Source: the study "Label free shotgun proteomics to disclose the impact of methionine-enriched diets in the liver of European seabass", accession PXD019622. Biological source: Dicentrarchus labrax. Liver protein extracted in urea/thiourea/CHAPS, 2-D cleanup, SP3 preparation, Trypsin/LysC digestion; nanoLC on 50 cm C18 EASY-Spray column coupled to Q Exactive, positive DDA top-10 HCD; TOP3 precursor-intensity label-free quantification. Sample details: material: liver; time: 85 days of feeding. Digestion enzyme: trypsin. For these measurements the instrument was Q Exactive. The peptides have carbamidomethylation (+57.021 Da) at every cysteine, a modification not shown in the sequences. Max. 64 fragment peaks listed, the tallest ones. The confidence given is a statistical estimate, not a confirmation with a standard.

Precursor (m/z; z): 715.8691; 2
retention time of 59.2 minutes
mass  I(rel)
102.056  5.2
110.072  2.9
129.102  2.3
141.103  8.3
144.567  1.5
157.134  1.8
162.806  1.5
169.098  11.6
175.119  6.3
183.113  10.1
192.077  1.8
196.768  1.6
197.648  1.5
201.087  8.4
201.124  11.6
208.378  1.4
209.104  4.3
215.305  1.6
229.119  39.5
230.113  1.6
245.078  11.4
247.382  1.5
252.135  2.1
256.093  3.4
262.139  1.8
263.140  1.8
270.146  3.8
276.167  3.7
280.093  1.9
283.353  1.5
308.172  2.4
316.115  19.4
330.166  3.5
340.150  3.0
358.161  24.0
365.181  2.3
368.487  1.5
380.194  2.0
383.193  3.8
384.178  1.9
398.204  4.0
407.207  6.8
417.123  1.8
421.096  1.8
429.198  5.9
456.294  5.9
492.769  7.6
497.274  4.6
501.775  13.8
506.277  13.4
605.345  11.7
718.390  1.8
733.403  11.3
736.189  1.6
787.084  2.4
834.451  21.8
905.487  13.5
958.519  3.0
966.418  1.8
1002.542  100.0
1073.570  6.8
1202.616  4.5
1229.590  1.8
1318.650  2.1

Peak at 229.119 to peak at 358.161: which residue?
Gap of 129.042 observed, consistent with residue mass 129.043 for glutamate (E).

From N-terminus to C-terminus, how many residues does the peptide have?
Residues: 13.

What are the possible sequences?
LDEAPATQVVMTR
Match confidence: secure, 99%

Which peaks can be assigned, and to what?
Imm-E at 102.056; int AP-CO at 141.103; int AP at 169.098; y1 at 175.119; int EA at 201.087; a2 at 201.124; b2 at 229.119; int TQ at 230.113; int DE at 245.078; int PAT-H2O at 252.135; int PAT at 270.146; y2 at 276.167; int DEA at 316.115; a3 at 330.166; b3-H2O at 340.150; b3 at 358.161; int PATQ at 398.204; y3 at 407.207; b4 at 429.198; y9-H2O 2+ at 492.769; int PATQV at 497.274; y9 2+ at 501.775; y4 at 506.277; y5 at 605.345; y6 at 733.403; y7 at 834.451; y8 at 905.487; y9 at 1002.542; y10 at 1073.570; y11 at 1202.616